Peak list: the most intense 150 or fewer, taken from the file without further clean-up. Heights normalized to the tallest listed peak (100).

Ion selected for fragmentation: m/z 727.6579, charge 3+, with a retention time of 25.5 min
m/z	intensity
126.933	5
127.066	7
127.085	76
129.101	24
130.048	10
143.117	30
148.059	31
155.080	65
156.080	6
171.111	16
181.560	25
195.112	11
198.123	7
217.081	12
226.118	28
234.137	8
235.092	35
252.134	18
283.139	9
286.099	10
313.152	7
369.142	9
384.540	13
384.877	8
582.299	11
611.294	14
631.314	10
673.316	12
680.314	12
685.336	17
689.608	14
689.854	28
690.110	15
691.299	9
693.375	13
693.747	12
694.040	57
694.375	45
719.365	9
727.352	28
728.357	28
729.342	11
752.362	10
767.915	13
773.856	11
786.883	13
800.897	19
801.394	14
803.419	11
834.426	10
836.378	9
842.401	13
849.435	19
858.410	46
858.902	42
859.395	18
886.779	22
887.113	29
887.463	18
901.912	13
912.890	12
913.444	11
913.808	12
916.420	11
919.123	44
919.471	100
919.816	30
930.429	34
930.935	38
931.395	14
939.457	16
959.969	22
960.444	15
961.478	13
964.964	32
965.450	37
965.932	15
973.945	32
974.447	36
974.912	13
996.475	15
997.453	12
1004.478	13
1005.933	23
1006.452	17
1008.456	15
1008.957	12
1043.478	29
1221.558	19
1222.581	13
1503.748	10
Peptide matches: {"AVADTRDQADGSRASVDSGSSE": "90%"}
PTMs: none | Formula: C83H137N29O40 | Monoisotopic mass: 2179.9578 Da | Mass error: -2.7 ppm | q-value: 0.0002 | Taxon: Homo sapiens | Stretches of unproven order: A1-V2, A3-D4, T5-D7, Q8-D10, G11-V16
Explained peaks:
130.05 y1-H2O
143.12 a2
148.06 y1
171.11 b2
217.08 y2-H2O
235.09 y2
729.34 b7
800.90 b16++
801.39 b16++ isotope
858.41 b17++
901.91 b18++
912.89 y18++
930.43 b19++
930.94 b19++ isotope
965.45 b20-NH3++
973.95 b20++
974.45 b20++ isotope
1005.93 y20++
1008.46 b21-H2O++
1008.96 b21-H2O++ isotope
1043.48 b10

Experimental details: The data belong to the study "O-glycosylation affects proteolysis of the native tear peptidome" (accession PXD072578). Organism(s): Homo sapiens. Conditions of this sample: material: tear fluid; extract: endogenous peptides (10 kDa filtrate). The peptides were analyzed without enzymatic digestion. Acquisition details: instrument Orbitrap Eclipse, fragmentation HCD.